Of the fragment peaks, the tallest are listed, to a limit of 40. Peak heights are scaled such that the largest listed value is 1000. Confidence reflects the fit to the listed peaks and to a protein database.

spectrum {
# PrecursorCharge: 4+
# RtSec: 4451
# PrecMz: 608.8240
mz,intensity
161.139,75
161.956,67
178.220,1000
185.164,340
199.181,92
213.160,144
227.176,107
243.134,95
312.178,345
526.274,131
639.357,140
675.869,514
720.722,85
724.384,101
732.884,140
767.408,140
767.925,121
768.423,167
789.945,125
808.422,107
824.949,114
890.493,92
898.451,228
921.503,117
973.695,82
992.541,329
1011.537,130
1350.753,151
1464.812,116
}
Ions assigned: 185.164 a2, 213.160 b2, 243.134 int. LE, 312.178 y2, 526.274 y4, 639.357 y5, 675.869 y10^2+, 724.384 y11-17^2+, 732.884 y11^2+, 767.408 y6, 767.925 b13^2+, 768.423 b13^2+ 13C, 824.949 y13^2+, 898.451 y7, 1011.537 y8, 1350.753 y10
Possible peptides:
#1 VLEEANQAINPK[+114.0429]LMQLVDHR (confidence 99%)
Mods: a diglycine remnant of ubiquitin on K12 | Chemical formula: C104H174N32O33S | Calculated monoisotopic mass: 2431.2642 Da | Precursor error: +1.1 ppm | Matched intensity: 56% | Backbone bonds with an ion: 10 of 19 | Protein: Probable ATP-dependent RNA helicase DDX17 (DDX17, Q92841)

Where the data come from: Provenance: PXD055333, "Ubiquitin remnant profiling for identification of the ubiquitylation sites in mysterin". Biological source: Homo sapiens. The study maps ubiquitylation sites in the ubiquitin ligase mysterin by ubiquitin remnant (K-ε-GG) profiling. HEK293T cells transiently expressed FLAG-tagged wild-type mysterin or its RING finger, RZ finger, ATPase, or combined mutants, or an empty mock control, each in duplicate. Digested with trypsin. MS/MS on Orbitrap Fusion Lumos, fragmentation by HCD.